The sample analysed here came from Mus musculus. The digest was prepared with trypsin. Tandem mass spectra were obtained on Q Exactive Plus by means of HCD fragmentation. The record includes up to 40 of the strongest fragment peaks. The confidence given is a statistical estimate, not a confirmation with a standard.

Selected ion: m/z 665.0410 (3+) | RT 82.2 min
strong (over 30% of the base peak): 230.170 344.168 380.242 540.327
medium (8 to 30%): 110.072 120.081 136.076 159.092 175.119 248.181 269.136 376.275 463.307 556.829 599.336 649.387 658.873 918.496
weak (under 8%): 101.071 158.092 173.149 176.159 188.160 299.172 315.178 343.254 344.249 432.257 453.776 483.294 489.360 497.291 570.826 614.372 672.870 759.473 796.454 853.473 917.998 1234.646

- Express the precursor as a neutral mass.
  Neutral mass: 1992.101 Da; formula: (m/z − 1.00728) × 3.

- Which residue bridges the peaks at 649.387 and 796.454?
  Gap of 147.067 observed, consistent with residue mass 147.068 for phenylalanine (F).

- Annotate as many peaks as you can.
  376.28	y1 +K(tmt)
463.31	y2 +S
649.39	y3 +W
796.45	y4 +F
853.47	y5 +G
1234.65	y8 +FSF
759.47	b3 +(tmt)-GK(tmt)D
380.24	b3++
453.78	b4++ +F
497.29	b5++ +S
570.83	b6++ +F
599.34	b7++ +G
672.87	b8++ +F
120.08	F immonium
159.09	W immonium
230.17	whole tag

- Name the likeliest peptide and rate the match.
  (tmt)-GK(tmt)DFSFGFWSK(tmt)
Match probability: 99%

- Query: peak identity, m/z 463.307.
  The peak at m/z 463.307 is assigned to y2, which represents the last 2 residues (SK), charge 1+.

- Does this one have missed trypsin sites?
  1, on the C-terminal side of K2.